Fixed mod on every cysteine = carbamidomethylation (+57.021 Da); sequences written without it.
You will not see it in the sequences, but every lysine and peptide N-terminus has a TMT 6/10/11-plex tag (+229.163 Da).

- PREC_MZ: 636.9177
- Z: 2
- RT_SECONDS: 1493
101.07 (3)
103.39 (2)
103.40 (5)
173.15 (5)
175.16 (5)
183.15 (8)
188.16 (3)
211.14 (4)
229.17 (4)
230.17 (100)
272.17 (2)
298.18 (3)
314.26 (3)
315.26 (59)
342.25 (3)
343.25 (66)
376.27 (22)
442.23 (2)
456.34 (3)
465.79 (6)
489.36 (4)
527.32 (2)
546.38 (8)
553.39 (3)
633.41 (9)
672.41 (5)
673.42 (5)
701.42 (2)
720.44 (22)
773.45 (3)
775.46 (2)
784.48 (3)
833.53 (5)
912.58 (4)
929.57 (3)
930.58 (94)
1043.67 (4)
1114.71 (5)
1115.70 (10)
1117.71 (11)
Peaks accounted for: 376.27 y1 +K | 489.36 y2 +I | 546.38 y3 +G | 633.41 y4 +S | 720.44 y5 +S | 833.53 y6 +L | 930.58 y7 +P | 465.79 y7++ | 343.25 b1 +I | 553.39 b3 +PL | 784.48 b6 +SSG | 912.58 y7-H2O | 315.26 a1 | 183.15 int(PL-CO) | 211.14 int(PL) | 298.18 int(PLS) | 442.23 int(PLSSG) | 230.17 tag ion
Sequence: IPLSSGIK [99%]
Molecular formula: C53[13C]8H107N11[15N]2O15
Bond coverage: 7 of 7
Organism: Gallus gallus
Order not fixed by the main ion series: none

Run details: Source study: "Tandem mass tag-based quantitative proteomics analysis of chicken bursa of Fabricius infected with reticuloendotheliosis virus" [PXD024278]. The specimen is from Gallus gallus. Recorded for this sample: strain: specific-pathogen-free chicken; material: bursa of Fabricius; fraction: 5. Protease for the digest: trypsin. Acquisition: HCD on Q Exactive Plus.